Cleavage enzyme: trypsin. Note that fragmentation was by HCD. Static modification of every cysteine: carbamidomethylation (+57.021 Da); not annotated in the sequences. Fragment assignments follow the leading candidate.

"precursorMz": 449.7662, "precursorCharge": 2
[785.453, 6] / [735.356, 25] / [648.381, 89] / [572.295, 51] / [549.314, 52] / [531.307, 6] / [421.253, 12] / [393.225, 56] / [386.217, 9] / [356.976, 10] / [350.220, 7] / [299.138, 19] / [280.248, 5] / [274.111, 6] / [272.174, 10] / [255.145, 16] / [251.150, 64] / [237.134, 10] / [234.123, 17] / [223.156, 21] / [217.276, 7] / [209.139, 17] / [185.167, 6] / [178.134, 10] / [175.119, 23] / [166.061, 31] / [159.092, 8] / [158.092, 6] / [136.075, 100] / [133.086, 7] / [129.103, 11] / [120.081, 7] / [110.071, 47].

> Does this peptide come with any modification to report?
Nope.

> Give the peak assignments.
175.119 y1 +R; 421.253 y3 +FV; 549.314 y4 +Q; 648.381 y5 +V; 785.453 y6 +H; 393.225 y6^2; 251.150 b2 +LH; 350.220 b3 +V; 158.092 y1-NH3; 531.307 y4-H2O; 223.156 a2; 209.139 internal-HV-CO; 237.134 internal-HV; 110.071 imm(H); 120.081 imm(F)

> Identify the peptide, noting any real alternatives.
LHVQFVR
P(correct): 0.99
Also possible: none in contention

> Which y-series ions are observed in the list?
y1, y3, y4, y5 and y6.

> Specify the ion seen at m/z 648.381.
Peak m/z 648.381 -> y5: the last 5 residues (VQFVR), charge 1+.